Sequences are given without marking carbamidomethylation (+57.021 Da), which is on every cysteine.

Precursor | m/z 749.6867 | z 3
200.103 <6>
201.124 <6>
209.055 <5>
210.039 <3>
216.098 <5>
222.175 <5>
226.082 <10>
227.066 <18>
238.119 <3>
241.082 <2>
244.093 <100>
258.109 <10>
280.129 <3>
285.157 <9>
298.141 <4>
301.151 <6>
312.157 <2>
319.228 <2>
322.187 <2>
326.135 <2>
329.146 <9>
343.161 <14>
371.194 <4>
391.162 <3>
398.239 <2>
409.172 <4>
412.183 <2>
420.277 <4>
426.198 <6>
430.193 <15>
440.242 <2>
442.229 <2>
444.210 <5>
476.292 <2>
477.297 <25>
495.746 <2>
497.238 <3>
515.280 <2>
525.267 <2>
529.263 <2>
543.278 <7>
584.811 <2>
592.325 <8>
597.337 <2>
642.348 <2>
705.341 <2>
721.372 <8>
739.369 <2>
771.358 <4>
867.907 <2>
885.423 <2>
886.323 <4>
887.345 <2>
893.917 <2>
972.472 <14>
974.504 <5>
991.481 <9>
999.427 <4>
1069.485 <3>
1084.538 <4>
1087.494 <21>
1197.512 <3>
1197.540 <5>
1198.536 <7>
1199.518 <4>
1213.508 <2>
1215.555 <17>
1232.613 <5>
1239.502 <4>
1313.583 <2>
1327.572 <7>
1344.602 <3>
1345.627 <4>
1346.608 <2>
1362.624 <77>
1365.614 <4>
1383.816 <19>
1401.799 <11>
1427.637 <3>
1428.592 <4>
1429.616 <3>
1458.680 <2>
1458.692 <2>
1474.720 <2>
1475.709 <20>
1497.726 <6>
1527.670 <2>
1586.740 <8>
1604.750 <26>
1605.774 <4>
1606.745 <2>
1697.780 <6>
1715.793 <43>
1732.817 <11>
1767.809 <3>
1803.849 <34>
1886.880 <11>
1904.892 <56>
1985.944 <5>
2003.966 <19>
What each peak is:
| m/z | ion |
|---|---|
| 222.175 | y(2) +AK[+4.0251] |
| 420.277 | y(4) +PT |
| 477.297 | y(5) +G |
| 592.325 | y(6) +D |
| 721.372 | y(7) +E |
| 972.472 | y(9) +NH |
| 1087.494 | y(10) +D |
| 1215.555 | y(11) +Q |
| 1362.624 | y(12) +F |
| 1475.709 | y(13) +I |
| 1604.750 | y(14) +E |
| 1732.817 | y(15) +Q |
| 1803.849 | y(16) +A |
| 1904.892 | y(17) +T |
| 2003.966 | y(18) +V |
| 244.093 | b(2) +DQ |
| 343.161 | b(3) +V |
| 444.210 | b(4) +T |
| 1069.485 | y(10)-H2O |
| 1197.540 | y(11)-H2O |
| 1198.536 | y(11)-NH3 |
| 1344.602 | y(12)-H2O |
| 1458.680 | y(13)-NH3 |
| 1586.740 | y(14)-H2O |
| 1715.793 | y(15)-NH3 |
| 893.917 | y(16)-NH3++ |
| 1886.880 | y(17)-H2O |
| 1985.944 | y(18)-H2O |
| 226.082 | b(2)-H2O |
| 227.066 | b(2)-NH3 |
| 326.135 | b(3)-NH3 |
| 426.198 | b(4)-H2O |
| 497.238 | b(5)-H2O |
| 216.098 | a(2) |
| 200.103 | internal-AQ |
| 201.124 | internal-VT |
| 258.109 | internal-QE |
| 301.151 | internal-TAQ |
| 329.146 | internal-AQE |
| 371.194 | internal-QEI |
| 391.162 | internal-FQD |
| 430.193 | internal-TAQE |
| 442.229 | internal-AQEI |
Best hit: DQVTAQEIFQDNHEDGPTAK[+4.0251]
Est. probability: 99%
Not ruled out: n/a
Modified residues: a SILAC label on K20 | Error: -0.3 ppm | Matched intensity: 76% | Source protein: X-ray repair cross-complementing protein 5 (XRCC5, P13010) | Observed mass: 2246.038 Da | Order not shown by the fragments: D1-Q2, N12-H13, P17-T18, A19-K20

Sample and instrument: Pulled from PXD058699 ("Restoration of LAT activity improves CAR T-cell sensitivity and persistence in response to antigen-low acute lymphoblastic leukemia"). Sample source (organism): Homo sapiens. Protease used: trypsin. Spectra from Q Exactive HF-X. The software merged each recognised isotope cluster into one peak at charge 1.